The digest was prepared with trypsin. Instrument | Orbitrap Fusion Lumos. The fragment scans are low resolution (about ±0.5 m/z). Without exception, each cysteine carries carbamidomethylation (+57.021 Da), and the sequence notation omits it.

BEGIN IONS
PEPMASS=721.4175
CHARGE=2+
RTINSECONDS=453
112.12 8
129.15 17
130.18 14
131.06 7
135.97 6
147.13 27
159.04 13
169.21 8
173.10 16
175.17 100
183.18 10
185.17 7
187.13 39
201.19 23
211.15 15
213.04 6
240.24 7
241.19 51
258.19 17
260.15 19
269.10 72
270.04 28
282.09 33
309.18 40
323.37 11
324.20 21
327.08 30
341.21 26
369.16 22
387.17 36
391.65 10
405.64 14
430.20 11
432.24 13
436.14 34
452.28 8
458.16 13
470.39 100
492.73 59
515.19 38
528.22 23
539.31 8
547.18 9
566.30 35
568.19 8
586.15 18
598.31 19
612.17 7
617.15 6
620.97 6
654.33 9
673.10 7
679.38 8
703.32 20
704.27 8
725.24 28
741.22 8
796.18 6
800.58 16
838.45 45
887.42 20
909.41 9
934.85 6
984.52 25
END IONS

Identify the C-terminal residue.
K, that is, lysine.

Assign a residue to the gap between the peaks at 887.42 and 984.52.
The match is proline (P): gap 97.10, residue mass 97.05.

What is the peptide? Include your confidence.
VSISAPSSDKPLIK
How sure: confident, 99%
Next best: n/a

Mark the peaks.
129.15,y1-H2O
147.13,y1
159.04,a2
169.21,b2-H2O
187.13,b2
260.15,y2
282.09,b3-H2O
369.16,b4-H2O
387.17,b4
430.20,a5
452.28,y4-H2O
458.16,b5
470.39,y4
492.73,y9^2+
528.22,y10^2+
598.31,y5
800.58,y7
887.42,y8
984.52,y9

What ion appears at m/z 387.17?
Ion b4 is the peak at m/z 387.17: the first 4 residues (VSIS), charge 1+.

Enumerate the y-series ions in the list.
y1, y2, y4, y5, y7, y8, y9 and y10.

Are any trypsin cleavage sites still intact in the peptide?
None were missed.

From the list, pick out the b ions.
b2, b4 and b5.